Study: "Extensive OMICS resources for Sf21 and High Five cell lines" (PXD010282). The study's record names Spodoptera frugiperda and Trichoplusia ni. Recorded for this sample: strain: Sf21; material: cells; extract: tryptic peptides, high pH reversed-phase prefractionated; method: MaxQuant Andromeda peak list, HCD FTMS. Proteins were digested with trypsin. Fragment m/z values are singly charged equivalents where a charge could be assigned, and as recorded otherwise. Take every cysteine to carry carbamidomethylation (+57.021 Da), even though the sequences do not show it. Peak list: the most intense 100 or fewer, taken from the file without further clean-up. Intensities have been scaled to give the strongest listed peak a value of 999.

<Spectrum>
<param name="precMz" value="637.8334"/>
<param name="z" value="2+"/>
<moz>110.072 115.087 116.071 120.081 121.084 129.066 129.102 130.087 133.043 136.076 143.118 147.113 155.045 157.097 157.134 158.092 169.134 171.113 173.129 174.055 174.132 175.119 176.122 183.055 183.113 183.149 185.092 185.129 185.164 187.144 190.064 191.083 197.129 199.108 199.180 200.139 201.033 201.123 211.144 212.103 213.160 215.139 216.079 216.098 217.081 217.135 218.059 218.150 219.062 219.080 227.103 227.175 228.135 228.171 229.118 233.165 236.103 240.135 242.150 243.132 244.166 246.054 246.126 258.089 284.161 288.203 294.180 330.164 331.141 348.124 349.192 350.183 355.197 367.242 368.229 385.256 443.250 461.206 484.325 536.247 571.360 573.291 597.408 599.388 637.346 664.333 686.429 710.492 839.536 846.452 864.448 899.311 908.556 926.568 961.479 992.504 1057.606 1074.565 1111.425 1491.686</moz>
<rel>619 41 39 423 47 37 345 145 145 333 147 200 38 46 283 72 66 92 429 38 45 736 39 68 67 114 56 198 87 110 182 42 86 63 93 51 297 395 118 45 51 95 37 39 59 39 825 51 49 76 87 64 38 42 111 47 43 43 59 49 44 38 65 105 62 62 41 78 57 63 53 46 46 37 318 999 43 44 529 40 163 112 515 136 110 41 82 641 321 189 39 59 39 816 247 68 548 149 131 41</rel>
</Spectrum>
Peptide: GCMSELLVPLR
Est. probability: 0.99
Close rivals: nothing close
Modified residues: only the fixed ones | Calculated mass: 1273.6523 Da | Mass error: -0.0 ppm | Explained intensity: 52% | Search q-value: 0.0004 | Measured neutral mass: 1273.652 Da | Order taken from the database: G1-C2
Peak assignments:
y1 175.12
y2 288.20
y3 385.26
y4 484.33
y5 597.41
y6 710.49
y7 839.54
y8 926.57
y9 1057.61
b2 218.06
y1-NH3 158.09
y3-NH3 368.23
y8-H2O 908.56
a2 190.06
internal VP-CO 169.13
internal PL-CO 183.15
internal LV-CO 185.16
internal MS-CO 191.08
internal VP 197.13
internal LL-CO 199.18
internal PL 211.14
internal LV 213.16
internal EL-CO 215.14
internal SE 217.08
internal MS 219.08
internal LL 227.18
internal EL 243.13
internal SEL 330.16
internal MSE 348.12
internal SELL 443.25
internal MSEL 461.21
imm. C(cam) 133.04
y1+i 176.12
b2+i 219.06